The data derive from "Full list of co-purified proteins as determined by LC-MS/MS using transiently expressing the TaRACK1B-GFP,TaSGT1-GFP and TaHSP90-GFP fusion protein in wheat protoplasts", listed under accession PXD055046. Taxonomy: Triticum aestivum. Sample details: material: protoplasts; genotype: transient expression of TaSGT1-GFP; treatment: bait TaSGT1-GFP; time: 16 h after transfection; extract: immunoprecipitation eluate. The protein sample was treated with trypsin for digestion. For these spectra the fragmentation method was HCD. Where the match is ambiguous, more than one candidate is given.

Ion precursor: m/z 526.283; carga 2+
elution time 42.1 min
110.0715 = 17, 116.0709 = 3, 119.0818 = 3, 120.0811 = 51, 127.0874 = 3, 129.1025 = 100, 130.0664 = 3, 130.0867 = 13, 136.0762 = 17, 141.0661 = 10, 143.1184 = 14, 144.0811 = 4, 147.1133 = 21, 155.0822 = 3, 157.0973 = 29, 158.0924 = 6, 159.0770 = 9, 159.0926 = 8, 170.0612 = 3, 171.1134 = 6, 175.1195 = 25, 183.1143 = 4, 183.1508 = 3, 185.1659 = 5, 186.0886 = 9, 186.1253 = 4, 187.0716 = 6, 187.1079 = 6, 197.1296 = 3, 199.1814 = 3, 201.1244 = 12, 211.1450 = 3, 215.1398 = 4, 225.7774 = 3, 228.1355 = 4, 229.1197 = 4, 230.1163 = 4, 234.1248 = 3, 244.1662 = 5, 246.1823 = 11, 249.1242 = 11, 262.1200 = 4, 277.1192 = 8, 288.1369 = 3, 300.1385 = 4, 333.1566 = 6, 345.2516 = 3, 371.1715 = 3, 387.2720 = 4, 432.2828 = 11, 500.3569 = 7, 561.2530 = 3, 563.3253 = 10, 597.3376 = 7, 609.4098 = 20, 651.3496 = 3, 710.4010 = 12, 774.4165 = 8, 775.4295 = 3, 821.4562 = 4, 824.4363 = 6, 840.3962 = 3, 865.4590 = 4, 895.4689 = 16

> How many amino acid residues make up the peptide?
A total of 10 residues.

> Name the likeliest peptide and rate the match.
GVANFMSVVK
Reliability: confident
Competing matches: nothing close

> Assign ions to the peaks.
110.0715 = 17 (n/a), 116.0709 = 3 (n/a), 119.0818 = 3 (n/a), 120.0811 = 51 (imm F), 127.0874 = 3 (n/a), 129.1025 = 100 (a2), 130.0664 = 3 (n/a), 130.0867 = 13 (y1-NH3), 136.0762 = 17 (n/a), 141.0661 = 10 (n/a), 143.1184 = 14 (internal VA-CO), 144.0811 = 4 (n/a), 147.1133 = 21 (y1), 155.0822 = 3 (n/a), 157.0973 = 29 (b2), 158.0924 = 6 (internal AN-CO), 159.0770 = 9 (n/a), 159.0926 = 8 (n/a), 170.0612 = 3 (n/a), 171.1134 = 6 (internal VA), 175.1195 = 25 (n/a), 183.1143 = 4 (n/a), 183.1508 = 3 (n/a), 185.1659 = 5 (n/a), 186.0886 = 9 (internal AN), 186.1253 = 4 (n/a), 187.0716 = 6 (n/a), 187.1079 = 6 (internal SV), 197.1296 = 3 (n/a), 199.1814 = 3 (n/a), 201.1244 = 12 (n/a), 211.1450 = 3 (n/a), 215.1398 = 4 (n/a), 225.7774 = 3 (n/a), 228.1355 = 4 (b3), 229.1197 = 4 (n/a), 230.1163 = 4 (n/a), 234.1248 = 3 (internal NF-CO), 244.1662 = 5 (n/a), 246.1823 = 11 (y2), 249.1242 = 11 (n/a), 262.1200 = 4 (internal NF), 277.1192 = 8 (n/a), 288.1369 = 3 (n/a), 300.1385 = 4 (n/a), 333.1566 = 6 (internal ANF), 345.2516 = 3 (y3), 371.1715 = 3 (n/a), 387.2720 = 4 (n/a), 432.2828 = 11 (y4), 500.3569 = 7 (n/a), 561.2530 = 3 (n/a), 563.3253 = 10 (y5), 597.3376 = 7 (n/a), 609.4098 = 20 (n/a), 651.3496 = 3 (n/a), 710.4010 = 12 (y6), 774.4165 = 8 (n/a), 775.4295 = 3 (n/a), 821.4562 = 4 (n/a), 824.4363 = 6 (y7), 840.3962 = 3 (n/a), 865.4590 = 4 (n/a), 895.4689 = 16 (y8)

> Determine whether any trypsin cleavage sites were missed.
No missed sites.

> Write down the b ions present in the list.
b2 and b3.